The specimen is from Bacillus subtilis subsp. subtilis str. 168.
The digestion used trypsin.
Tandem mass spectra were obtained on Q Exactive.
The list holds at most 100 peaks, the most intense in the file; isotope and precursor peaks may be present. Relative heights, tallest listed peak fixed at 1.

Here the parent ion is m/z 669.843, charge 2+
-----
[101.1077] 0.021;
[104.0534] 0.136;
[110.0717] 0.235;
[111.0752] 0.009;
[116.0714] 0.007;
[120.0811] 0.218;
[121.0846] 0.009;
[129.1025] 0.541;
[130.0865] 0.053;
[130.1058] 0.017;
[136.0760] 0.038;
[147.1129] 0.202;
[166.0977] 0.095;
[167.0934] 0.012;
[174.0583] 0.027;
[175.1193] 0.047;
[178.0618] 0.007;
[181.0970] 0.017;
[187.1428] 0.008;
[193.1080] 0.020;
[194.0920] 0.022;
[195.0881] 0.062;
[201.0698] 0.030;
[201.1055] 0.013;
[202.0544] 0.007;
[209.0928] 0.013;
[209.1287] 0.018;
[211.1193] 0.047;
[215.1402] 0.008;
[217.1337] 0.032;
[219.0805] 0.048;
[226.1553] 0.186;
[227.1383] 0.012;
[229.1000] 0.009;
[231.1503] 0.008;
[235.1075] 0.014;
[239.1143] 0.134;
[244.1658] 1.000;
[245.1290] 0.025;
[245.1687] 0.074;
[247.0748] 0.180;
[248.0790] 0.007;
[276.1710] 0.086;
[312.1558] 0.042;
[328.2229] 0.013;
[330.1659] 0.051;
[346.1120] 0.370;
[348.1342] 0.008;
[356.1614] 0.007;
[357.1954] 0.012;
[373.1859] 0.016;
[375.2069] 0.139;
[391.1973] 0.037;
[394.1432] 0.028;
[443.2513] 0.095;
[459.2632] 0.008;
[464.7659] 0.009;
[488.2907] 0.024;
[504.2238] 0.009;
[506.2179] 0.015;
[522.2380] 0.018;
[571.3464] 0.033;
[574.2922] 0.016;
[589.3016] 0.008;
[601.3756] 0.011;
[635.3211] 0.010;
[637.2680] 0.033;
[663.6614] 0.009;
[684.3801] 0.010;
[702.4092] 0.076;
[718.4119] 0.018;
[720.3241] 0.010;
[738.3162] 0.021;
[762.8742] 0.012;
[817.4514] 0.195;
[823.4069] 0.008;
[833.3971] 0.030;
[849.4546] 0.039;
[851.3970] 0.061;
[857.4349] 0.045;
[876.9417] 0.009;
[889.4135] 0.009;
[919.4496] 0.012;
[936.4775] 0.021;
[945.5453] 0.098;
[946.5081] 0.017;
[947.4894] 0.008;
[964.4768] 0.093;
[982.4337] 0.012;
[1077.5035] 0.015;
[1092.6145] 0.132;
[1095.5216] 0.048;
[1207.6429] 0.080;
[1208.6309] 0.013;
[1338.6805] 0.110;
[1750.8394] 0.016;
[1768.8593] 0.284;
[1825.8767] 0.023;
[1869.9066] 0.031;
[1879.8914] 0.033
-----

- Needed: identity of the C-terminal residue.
  K = lysine.

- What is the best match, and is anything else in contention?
    MDFKDTLLMPK [almost certain, 99%]

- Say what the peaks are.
  101.1077 is imm. K, 104.0534 is imm. M, 120.0811 is imm. F, 121.0846 is imm. F+i, 129.1025 is y1-H2O, 130.0865 is y1-NH3, 130.1058 is y1-H2O+i, 147.1129 is y1, 187.1428 is int TL-CO, 201.1055 is int MP-CO, 215.1402 is int TL, 219.0805 is a2, 226.1553 is y2-H2O, 227.1383 is y2-NH3, 229.1000 is int MP, 244.1658 is y2, 245.1687 is y2+i, 247.0748 is b2, 248.0790 is b2+i, 276.1710 is int FK, 312.1558 is int DTL-H2O, 328.2229 is int TLL, 330.1659 is int DTL, 357.1954 is y3-H2O, 375.2069 is y3, 391.1973 is int DFK, 394.1432 is b3, 443.2513 is int DTLL, 459.2632 is int TLLM, 464.7659 is y8-NH3^2, 488.2907 is y4, 504.2238 is b4-H2O, 522.2380 is b4, 601.3756 is y5, 637.2680 is b5, 738.3162 is b6, 817.4514 is y7, 823.4069 is a7, 851.3970 is b7, 945.5453 is y8, 964.4768 is b8, 1077.5035 is b9-H2O, 1092.6145 is y9, 1095.5216 is b9, 1207.6429 is y10, 1338.6805 is prec

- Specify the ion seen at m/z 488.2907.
  For m/z 488.2907, the assignment is y4: the last 4 residues (LMPK), charge 1+.

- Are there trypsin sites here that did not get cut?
  n = 1; after K4.

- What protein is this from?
  Isoleucine--tRNA ligase (ileS, Q45477), residues 1 to 11.

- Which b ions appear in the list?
  b2, b3, b4, b5, b6, b7, b8 and b9.